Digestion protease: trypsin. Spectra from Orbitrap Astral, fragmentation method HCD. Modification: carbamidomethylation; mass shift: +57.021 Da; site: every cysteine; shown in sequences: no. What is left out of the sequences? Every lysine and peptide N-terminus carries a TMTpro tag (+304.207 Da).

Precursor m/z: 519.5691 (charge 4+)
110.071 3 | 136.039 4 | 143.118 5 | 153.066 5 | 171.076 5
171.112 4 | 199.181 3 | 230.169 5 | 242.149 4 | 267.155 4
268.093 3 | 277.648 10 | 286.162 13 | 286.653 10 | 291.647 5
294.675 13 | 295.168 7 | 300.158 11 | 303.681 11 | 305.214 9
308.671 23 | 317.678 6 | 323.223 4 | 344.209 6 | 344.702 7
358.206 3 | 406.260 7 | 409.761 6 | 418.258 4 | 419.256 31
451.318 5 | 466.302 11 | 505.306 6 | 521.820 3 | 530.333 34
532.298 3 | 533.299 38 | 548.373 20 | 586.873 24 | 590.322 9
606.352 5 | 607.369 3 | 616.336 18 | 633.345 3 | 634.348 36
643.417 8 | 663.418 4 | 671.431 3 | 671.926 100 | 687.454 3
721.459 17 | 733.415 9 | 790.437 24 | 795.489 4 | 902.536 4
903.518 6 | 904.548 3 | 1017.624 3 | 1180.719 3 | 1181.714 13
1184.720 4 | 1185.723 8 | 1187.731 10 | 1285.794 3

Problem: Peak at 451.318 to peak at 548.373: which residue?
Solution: Delta = 97.055; match: proline (P) (residue mass 97.053).

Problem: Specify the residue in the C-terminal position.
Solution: Lysine, K.

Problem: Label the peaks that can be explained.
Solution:
y1 +K: 451.318
y2 +P: 548.373
y4^2 +NR: 409.761
y5^2 +L: 466.302
y6^2 +Q: 530.333
y7^2 +I: 586.873
y8^2 +L: 643.417
y9^2 +G: 671.926
y10^2 +V: 721.459
b1 +N: 419.256
b2 +N: 533.299
b3 +T: 634.348
b4 +V: 733.415
b5 +G: 790.437
b6 +L: 903.518
y6-17^2: 521.820
y9-17^2: 663.418
b3-18: 616.336
a2: 505.306
a3: 606.352
internal-GL-28: 143.118
internal-GL: 171.112
internal-IQ: 242.149
tag ion: 305.214

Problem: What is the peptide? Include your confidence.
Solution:
1. NNTVGLIQLNRPK (near certain, 99%)